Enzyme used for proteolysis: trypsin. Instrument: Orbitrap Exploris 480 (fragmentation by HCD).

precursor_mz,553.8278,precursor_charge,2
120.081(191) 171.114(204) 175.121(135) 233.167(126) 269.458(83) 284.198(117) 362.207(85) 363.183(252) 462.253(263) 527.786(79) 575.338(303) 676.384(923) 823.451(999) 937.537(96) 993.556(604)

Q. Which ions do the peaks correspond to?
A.
y7	823.451
y6	676.384
y9	993.556
y5	575.338
y4	462.253
y3	363.183
b2	171.114
imm. F	120.081
y1	175.121
b3	284.198
IFT internal	362.207

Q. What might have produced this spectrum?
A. {"IGIFTLVGMR": "99%"}

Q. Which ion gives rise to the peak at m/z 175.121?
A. Assignment for m/z 175.121: y1, i.e. the last residue (R), charge 1+.

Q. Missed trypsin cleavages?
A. No missed cleavages.

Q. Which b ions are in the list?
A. b2 and b3.